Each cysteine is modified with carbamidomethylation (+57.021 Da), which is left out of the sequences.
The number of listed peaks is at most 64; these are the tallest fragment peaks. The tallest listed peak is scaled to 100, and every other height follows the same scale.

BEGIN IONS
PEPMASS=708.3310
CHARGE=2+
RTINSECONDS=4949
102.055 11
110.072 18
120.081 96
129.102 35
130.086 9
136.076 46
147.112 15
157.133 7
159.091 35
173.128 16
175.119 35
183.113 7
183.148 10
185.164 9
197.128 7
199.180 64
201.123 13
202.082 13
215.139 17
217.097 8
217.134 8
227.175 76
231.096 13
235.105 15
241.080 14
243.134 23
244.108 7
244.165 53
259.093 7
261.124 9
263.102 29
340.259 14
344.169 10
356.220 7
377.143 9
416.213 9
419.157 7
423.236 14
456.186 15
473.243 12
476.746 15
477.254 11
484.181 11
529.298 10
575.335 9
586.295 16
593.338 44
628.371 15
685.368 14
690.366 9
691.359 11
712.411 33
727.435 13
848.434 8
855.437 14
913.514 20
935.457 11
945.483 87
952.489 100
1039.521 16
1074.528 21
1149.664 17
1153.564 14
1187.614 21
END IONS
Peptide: FDNSPFDGLFTR (confidence 99%)
Formula: C65H90N16O20 | Explained intensity: 31% | Cleavages seen: 7 of 11 | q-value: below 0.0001 | Protein: Icarapin-like protein (A0A7M7Q3B6) | Species: Nasonia vitripennis | Order not shown by the fragments: F1-D2, F6-D7, G8-L9, F10-T11
Ions assigned:
  120.08 F immonium
  175.12 y1
  235.11 a2
  263.10 b2
  377.14 b3
  423.24 y3
  476.75 y8 2+
  575.34 y5-H2O
  593.34 y5
  855.44 y7
  935.46 y8-NH3
  952.49 y8
  1039.52 y9
  1153.56 y10
Further peaks fit a co-eluting peptide: LLLEPYVYTFR, charge 2, m/z 707.39; its peaks: b2 227.18, b3 340.26, y4 586.30, y5 685.37, y6 848.43, y7 945.48, y8 1074.53, y9 1187.61

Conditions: Sample origin: Nasonia vitripennis. The proteins were cleaved with trypsin. Instrument used: Q Exactive HF.